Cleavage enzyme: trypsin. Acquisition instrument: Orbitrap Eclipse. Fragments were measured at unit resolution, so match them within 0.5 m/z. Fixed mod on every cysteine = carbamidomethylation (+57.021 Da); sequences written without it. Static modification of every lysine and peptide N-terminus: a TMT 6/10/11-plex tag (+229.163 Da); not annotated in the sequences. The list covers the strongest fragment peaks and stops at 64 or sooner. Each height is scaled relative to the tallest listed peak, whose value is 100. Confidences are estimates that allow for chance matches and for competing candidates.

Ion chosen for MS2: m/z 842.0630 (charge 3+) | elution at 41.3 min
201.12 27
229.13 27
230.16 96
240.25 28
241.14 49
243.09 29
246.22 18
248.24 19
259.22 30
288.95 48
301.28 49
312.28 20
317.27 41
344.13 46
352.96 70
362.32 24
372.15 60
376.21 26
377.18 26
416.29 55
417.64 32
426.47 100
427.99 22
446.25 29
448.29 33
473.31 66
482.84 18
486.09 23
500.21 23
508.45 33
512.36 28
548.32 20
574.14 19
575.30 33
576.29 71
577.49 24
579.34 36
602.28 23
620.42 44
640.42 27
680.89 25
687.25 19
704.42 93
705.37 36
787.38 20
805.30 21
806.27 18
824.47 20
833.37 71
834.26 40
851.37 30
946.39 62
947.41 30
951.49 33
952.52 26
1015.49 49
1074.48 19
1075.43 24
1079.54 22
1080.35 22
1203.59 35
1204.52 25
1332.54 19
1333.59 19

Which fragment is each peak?
704.42 (b4 or y6) | 576.29 (b3) | 833.37 (y7) | 352.96 (y6^2+ or b4^2+) | 946.39 (y8) | 317.27 (y3) | 834.26 (y7 iso1) | 1203.59 (y10) | 448.29 (b2) | 575.30 (y5) | 851.37 (b5) | 947.41 (y8 iso1) | 446.25 (y4) | 229.13 (y2-NH3) | 1204.52 (y10 iso1) | 602.28 (y10^2+) | 1079.54 (b7) | 548.32 (a3) | 1074.48 (y9 or y18^2+) | 1333.59 (y11 iso1) | 1332.54 (y11) | 246.22 (y2)

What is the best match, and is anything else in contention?
M(ox)AQQM(ox)LDLEEQLEEEEAAR (99%)

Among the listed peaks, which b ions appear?
b2, b3, b5 and b7.

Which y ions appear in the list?
y2, y3, y4, y5, y7, y8, y10 and y11.

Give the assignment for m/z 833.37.
It is y7 at m/z 833.37: the last 7 residues (EEEEAAR), charge 1+.

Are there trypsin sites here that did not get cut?
No missed sites.